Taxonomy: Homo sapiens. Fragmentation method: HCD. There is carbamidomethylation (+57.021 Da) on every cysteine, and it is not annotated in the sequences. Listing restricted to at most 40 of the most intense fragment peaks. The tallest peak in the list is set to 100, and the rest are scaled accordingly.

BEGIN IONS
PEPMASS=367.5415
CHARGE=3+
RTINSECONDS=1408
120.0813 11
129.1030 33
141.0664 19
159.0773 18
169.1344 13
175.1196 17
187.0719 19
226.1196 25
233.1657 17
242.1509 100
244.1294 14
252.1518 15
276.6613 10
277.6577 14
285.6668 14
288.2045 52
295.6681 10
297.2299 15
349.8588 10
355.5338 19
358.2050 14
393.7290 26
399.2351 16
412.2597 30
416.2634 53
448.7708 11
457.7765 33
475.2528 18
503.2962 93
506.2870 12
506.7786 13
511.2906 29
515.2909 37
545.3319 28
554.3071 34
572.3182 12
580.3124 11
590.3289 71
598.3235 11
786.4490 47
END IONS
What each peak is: 175.1196 y1 +R; 288.2045 y2 +L; 416.2634 y3 +Q; 503.2962 y4 +S; 252.1518 y4 2+; 590.3289 y5 +S; 295.6681 y5 2+; 786.4490 y7 +PV; 393.7290 y7 2+; 457.7765 y8 2+ +K; 515.2909 y9 2+ +D; 187.0719 b2 +AD; 511.2906 b5 +KPV; 598.3235 b6 +S; 399.2351 y3-NH3; 572.3182 y5-H2O; 448.7708 y8-H2O 2+; 506.2870 y9-H2O 2+; 506.7786 y9-NH3 2+; 580.3124 b6-H2O; 159.0773 a2; 242.1509 internal QL; 244.1294 internal DK; 412.2597 internal KPVS
Match: ADKPVSSQLR
Chance of being right: 0.99
Close rivals: none found
Modifications: none
Chemical formula: C46H81N15O16
Theoretical neutral mass: 1099.5986 Da
Explained intensity: 72%
Backbone bonds with an ion: 8 of 9
Order not fixed by the main ion series: P4-V5